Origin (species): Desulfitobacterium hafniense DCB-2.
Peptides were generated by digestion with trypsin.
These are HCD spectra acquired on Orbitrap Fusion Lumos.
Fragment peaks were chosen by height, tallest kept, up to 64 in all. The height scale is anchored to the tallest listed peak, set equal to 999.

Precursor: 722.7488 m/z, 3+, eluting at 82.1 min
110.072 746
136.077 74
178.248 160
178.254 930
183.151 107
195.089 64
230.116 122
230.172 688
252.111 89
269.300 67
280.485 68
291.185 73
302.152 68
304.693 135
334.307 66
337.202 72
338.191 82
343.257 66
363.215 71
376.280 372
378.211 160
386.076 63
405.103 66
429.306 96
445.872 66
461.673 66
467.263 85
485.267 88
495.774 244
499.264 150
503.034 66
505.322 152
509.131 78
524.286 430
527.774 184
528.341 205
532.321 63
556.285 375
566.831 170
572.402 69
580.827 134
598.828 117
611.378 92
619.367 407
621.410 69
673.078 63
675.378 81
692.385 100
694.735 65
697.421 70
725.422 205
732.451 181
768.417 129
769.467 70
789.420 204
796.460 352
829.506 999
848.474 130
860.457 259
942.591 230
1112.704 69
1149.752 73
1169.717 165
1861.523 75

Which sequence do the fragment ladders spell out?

With m/z 722.7488 and charge 3+, the precursor has a neutral mass of 2165.225 Da.

The y series goes from the C-terminus, and its starting value is water plus a proton (19.018):
y1 376.280: +357.262 = K(+229.16)
y2 505.322: +129.042 = E
y3 619.367: +114.045 = N
y4 732.451: +113.084 = L/I
y5 829.506: +97.055 = P
y6 942.591: +113.085 = L/I
y8 1112.704: +170.113 = a mass that would fit A + V, or G + L/I
y9 1169.717: +57.013 = G
MH+ exceeds the last y ion by 996.51, corresponding to a gap, not read here

b series, reading in from the N-terminus, initial value a proton (1.007):
b1 343.257: +342.250 = L/I with the terminal +229.16
b3 528.341: +185.084 = a mass that would fit A + N, or G + Q
b4 675.378: +147.037 = M(+15.99)
b5 789.420: +114.042 = N
b6 860.457: +71.037 = A

Given the precursor mass, the b ion at 860.457 and the y ion at 1169.717 break bonds that are 137.07 apart: H

Partial sequence: (tmt)-L<gap 185.084>M(ox)NAHG<gap 170.113>LPLNEK(tmt). L stands for leucine or isoleucine, which have the same mass.

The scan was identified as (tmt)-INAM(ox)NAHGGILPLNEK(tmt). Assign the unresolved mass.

NA weighs 185.080, for the gap of 185.084.
GI weighs 170.106, for the gap of 170.113.
Total: 2165.203 Da calculated, 2165.225 Da from the precursor.

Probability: 99%
Ions assigned:
- 110.07: imm. H
- 195.09: internal HG
- 230.17: tag ion
- 252.11: internal HGG
- 343.26: b(1)
- 376.28: y(1)
- 429.31: a(2)
- 499.26: b(7)(2+)
- 505.32: y(2)
- 527.77: b(8)(2+)
- 528.34: b(3)
- 556.29: b(9)(2+)
- 611.38: b(4)-CH4SO
- 619.37: y(3)
- 675.38: b(4)
- 725.42: b(5)-CH4SO
- 732.45: y(4)
- 789.42: b(5)
- 796.46: b(6)-CH4SO
- 829.51: y(5)
- 860.46: b(6)
- 942.59: y(6)
- 1112.70: y(8)
- 1169.72: y(9)